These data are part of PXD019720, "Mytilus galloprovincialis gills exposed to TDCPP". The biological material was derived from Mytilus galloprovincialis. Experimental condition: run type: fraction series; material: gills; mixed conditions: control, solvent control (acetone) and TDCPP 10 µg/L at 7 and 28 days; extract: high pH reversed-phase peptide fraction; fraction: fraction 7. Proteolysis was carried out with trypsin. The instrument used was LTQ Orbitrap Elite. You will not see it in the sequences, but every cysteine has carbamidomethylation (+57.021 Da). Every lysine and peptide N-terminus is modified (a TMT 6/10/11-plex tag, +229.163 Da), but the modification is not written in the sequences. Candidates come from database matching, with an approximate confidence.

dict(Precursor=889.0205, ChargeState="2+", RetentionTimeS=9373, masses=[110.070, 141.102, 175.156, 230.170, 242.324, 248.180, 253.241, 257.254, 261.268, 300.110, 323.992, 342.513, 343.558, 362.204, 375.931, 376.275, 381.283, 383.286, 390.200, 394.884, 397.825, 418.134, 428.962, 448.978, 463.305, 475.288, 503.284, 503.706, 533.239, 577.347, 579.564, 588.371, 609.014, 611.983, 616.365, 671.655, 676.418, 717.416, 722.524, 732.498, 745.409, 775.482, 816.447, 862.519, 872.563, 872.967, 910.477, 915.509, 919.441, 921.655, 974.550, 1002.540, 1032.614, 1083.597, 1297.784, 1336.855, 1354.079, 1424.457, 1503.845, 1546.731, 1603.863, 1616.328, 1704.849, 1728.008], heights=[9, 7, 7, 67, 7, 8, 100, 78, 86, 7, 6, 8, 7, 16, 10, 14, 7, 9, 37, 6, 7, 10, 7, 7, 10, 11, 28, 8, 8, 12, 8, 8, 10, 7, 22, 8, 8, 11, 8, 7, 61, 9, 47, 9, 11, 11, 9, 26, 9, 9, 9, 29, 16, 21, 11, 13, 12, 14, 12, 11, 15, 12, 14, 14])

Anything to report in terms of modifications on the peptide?
The answer is no.

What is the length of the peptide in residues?
Length: 12 residues.

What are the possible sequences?
CLLEAVSVVNSK, probability 99%

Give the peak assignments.
230.170  cleaved tag
362.204  a1
376.275  y1
390.200  b1
463.305  y2
475.288  a2
503.284  b2
577.347  y3
588.371  a3
616.365  b3
676.418  y4
717.416  a4
745.409  b4
775.482  y5
816.447  b5
862.519  y6
915.509  b6
974.550  a7
1002.540  b7
1032.614  y8
1083.597  b8-H2O

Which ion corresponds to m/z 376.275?
The ion y1 accounts for m/z 376.275: the last residue (K), charge 1+.

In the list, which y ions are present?
y1, y2, y3, y4, y5, y6 and y8.

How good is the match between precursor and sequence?
The computed m/z is 889.0183; the error is therefore +2.4 ppm.

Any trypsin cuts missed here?
It has none.